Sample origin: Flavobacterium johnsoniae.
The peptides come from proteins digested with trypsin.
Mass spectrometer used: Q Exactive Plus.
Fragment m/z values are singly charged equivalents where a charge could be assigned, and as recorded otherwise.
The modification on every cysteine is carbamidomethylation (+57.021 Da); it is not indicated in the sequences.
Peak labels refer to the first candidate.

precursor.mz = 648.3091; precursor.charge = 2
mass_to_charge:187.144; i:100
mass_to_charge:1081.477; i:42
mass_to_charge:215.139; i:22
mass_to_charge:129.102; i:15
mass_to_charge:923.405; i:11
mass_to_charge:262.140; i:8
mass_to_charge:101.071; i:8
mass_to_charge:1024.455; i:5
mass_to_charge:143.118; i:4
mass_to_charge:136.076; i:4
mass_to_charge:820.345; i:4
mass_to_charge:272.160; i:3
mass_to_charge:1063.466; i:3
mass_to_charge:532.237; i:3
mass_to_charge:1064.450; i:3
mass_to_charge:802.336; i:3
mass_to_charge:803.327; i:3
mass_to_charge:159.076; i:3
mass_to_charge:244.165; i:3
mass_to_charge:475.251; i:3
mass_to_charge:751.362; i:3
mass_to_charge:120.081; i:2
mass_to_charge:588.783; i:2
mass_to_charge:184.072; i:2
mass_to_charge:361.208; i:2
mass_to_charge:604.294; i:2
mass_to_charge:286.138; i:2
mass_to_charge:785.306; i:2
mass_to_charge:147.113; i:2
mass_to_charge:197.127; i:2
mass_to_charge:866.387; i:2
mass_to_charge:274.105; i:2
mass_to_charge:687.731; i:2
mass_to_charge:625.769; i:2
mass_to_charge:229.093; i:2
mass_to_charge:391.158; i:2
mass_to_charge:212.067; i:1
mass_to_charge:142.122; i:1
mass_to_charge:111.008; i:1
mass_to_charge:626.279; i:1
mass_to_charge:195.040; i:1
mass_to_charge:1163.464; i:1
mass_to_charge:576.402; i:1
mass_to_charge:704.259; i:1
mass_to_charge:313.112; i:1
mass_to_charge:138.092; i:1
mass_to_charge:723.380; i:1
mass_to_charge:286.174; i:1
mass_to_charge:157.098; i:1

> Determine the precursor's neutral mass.
M = (m/z − 1.00728) × 2 = 1294.604 Da.

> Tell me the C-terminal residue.
Aspartate, symbol D.

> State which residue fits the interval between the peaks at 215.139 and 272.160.
The residue matching the gap of 57.021 is glycine (G), residue mass 57.021.

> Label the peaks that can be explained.
262.140: y(2) +KD, 361.208: y(3) +V, 475.251: y(4) +N, 604.294: y(5) +E, 751.362: y(6) +F, 866.387: y(7) +D, 923.405: y(8) +G, 1024.455: y(9) +T, 1081.477: y(10) +G, 215.139: b(2) +TL, 272.160: b(3) +G, 1063.466: y(10)-H2O, 1064.450: y(10)-NH3, 532.237: y(10)-H2O++, 588.783: y(11)-H2O++, 197.127: b(2)-H2O, 187.144: a(2), 244.165: a(3), 159.076: int GT, 274.105: int TGD, 391.158: int FEN, 120.081: Imm-F

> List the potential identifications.
TLGTGDFENVKD (secure)

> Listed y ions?
y2, y3, y4, y5, y6, y7, y8, y9 and y10.

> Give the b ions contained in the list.
b2 and b3.